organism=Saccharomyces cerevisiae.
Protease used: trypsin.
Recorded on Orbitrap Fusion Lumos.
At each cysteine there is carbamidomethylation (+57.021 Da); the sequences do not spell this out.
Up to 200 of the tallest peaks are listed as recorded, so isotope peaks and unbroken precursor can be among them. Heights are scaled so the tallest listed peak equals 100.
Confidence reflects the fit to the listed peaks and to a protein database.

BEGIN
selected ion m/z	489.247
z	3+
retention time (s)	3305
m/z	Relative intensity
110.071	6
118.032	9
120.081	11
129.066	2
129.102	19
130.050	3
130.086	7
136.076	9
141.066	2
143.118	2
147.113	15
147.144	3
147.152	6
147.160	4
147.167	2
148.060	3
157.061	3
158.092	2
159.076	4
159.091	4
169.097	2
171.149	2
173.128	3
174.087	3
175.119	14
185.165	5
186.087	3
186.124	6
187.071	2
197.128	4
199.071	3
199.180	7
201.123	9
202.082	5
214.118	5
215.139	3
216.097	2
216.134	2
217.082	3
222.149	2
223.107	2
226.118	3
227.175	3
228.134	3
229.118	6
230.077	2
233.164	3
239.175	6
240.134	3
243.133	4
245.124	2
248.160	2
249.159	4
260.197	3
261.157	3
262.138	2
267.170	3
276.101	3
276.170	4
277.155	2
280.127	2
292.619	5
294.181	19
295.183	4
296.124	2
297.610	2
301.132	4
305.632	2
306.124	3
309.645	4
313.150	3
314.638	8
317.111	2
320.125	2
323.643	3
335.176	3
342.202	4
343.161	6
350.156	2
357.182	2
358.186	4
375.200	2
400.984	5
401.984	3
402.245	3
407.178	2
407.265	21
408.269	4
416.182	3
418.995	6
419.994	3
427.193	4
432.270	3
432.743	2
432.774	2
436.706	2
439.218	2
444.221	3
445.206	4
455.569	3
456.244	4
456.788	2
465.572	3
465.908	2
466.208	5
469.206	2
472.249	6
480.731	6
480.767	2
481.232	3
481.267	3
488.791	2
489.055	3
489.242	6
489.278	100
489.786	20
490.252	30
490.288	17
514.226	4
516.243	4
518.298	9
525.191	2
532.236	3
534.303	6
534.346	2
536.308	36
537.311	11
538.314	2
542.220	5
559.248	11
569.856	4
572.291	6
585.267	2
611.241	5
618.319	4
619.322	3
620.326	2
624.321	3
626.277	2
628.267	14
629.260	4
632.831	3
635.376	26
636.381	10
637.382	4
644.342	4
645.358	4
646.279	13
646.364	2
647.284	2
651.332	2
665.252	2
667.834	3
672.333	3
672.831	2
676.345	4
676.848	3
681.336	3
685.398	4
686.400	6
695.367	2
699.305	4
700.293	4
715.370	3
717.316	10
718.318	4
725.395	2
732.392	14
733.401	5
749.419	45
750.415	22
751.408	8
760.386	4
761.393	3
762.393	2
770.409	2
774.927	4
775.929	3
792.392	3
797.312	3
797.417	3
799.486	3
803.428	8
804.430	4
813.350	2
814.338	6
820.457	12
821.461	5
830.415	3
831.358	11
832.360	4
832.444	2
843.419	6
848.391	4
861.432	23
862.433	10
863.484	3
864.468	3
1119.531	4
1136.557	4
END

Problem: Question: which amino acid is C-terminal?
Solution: Lysine, symbol K.

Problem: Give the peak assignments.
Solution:
* 147.113 = y1
* 294.181 = y2
* 407.265 = y3
* 536.308 = y4
* 635.376 = y5
* 749.419 = y6
* 820.457 = y7
* 1136.557 = y10
* 632.831 = y11++
* 676.345 = y12++
* 202.082 = b2
* 444.221 = b4
* 559.248 = b5
* 280.127 = b5++
* 646.279 = b6
* 323.643 = b6++
* 717.316 = b7
* 831.358 = b8
* 416.182 = b8++
* 129.102 = y1-H2O
* 130.086 = y1-NH3
* 276.170 = y2-H2O
* 277.155 = y2-NH3
* 518.298 = y4-H2O
* 732.392 = y6-NH3
* 803.428 = y7-NH3
* 1119.531 = y10-NH3
* 624.321 = y11-NH3++
* 667.834 = y12-NH3++
* 313.150 = b3-NH3
* 427.193 = b4-NH3
* 542.220 = b5-NH3
* 628.267 = b6-H2O
* 314.638 = b6-H2O++
* 699.305 = b7-H2O
* 700.293 = b7-NH3
* 350.156 = b7-H2O++
* 813.350 = b8-H2O
* 814.338 = b8-NH3
* 407.178 = b8-H2O++
* 174.087 = a2
* 141.066 = internal SA-H2O
* 158.092 = internal AN-CO
* 159.076 = internal SA
* 186.087 = internal AN
* 186.124 = internal NV-CO
* 201.123 = internal VE-CO
* 214.118 = internal NV
* 215.139 = internal EL-CO
* 216.134 = internal SK
* 229.118 = internal VE
* 230.077 = internal ND
* 243.133 = internal EL
* 317.111 = internal NDS
* 342.202 = internal VEL
* 343.161 = internal NVE
* 445.206 = internal SKND
* 456.244 = internal NVEL
* 120.081 = immonium F
* 295.183 = y2 isotope
* 408.269 = y3 isotope
* 537.311 = y4 isotope
* 538.314 = y4 2nd isotope
* 636.381 = y5 isotope
* 637.382 = y5 2nd isotope
* 647.284 = b6 isotope
* 676.848 = y12++ isotope
* 718.318 = b7 isotope
* 733.401 = y6-NH3 isotope
* 804.430 = y7-NH3 isotope
* 821.461 = y7 isotope
* 832.360 = b8 isotope

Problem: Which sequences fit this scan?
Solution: {"NSKNDSANVELFK": "secure"}

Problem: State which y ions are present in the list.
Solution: y1, y2, y3, y4, y5, y6, y7, y10, y11 and y12.

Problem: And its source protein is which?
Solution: Condensin complex subunit 1 (YCS4, Q06156), residues 146 to 158.